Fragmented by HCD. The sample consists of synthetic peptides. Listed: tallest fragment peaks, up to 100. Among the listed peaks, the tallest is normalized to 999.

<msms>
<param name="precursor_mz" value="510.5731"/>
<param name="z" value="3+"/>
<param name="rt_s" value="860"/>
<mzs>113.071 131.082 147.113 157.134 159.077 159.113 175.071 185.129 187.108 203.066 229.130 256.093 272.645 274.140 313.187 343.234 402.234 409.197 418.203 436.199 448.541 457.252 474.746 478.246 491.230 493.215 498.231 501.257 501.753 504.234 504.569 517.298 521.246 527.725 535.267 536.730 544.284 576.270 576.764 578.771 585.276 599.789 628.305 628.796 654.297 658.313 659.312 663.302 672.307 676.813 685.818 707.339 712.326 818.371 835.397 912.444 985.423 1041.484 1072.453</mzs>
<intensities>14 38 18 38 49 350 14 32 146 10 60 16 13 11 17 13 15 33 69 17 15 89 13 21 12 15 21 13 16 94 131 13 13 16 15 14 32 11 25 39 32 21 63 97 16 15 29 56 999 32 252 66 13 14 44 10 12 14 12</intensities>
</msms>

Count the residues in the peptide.
It has 14 residues.

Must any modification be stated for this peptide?
No modification to report.

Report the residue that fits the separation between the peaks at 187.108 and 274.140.
The gap comes to 87.032. The residue that fits is serine (S), residue mass 87.032.

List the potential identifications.
SVSSQEEEHSSPVK - 99%

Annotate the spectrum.
147.113 -> y1 | 343.234 -> y3 | 517.298 -> y5 | 912.444 -> y8 | 1041.484 -> y9 | 521.246 -> y9(2+) | 585.276 -> y10(2+) | 628.796 -> y11(2+) | 672.307 -> y12(2+) | 448.541 -> y12(3+) | 187.108 -> b2 | 274.140 -> b3 | 576.270 -> y10-18(2+) | 576.764 -> y10-17(2+) | 663.302 -> y12-18(2+) | 159.113 -> a2 | 504.569 -> precursor-18(3+) | 175.071 -> int. SS
Further peaks fit a co-eluting peptide: GTDVREPDDSPQGR [z=3] - 159.077 -> b2 | 457.252 -> y4 | 544.284 -> y5 | 658.313 -> b6 | 659.312 -> y6 | 985.423 -> b9 | 1072.453 -> b10